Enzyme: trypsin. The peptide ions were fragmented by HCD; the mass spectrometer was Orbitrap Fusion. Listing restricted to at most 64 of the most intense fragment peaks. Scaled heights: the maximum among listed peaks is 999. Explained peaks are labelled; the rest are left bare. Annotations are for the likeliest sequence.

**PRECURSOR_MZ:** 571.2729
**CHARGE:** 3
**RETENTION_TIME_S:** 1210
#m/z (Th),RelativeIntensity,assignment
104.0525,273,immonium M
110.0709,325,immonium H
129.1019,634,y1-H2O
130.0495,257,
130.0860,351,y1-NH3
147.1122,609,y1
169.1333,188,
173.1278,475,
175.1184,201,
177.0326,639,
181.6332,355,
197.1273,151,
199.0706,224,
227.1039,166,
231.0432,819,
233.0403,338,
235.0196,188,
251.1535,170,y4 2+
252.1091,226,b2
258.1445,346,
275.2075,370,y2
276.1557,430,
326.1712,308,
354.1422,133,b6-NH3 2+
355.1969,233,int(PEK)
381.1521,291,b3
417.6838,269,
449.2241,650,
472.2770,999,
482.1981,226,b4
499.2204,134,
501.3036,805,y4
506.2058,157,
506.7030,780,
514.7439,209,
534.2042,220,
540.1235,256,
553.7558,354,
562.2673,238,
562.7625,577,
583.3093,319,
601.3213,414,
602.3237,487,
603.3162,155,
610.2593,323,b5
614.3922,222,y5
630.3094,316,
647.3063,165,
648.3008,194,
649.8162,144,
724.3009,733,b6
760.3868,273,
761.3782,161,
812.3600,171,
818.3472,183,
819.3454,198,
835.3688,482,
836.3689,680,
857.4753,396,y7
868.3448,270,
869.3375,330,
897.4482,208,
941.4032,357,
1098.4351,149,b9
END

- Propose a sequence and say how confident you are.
  * NHETQNMNELPEKK 0.99

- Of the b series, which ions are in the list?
  b2, b3, b4, b5, b6 and b9.